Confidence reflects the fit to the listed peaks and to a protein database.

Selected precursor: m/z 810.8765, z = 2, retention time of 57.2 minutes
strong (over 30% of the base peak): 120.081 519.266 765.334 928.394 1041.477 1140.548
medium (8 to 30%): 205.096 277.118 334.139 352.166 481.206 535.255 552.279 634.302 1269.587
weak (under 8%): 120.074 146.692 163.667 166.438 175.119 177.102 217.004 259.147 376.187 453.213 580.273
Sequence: FGFEVLYMDSWAR (high)
PTMs: none
Calculated mass: 1619.7442 Da
Bond coverage: 8 of 12
Organism: Homo sapiens
Residues whose order the peaks leave open: F1-G2, M8-D9, S10-A12
Ions assigned: F immonium at 120.081; y1 at 175.119; a2 at 177.102; b2 at 205.096; int(FE) at 277.118; int(GFE) at 334.139; b3 at 352.166; int(FEV) at 376.187; a4 at 453.213; b4 at 481.206; y4 at 519.266; a5 at 552.279; b5 at 580.273; y6 at 765.334; y7 at 928.394; y8 at 1041.477; y9 at 1140.548; y10 at 1269.587

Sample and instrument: The sample is from Homo sapiens. Proteins were cut into peptides with trypsin. The peptide ions were fragmented by HCD.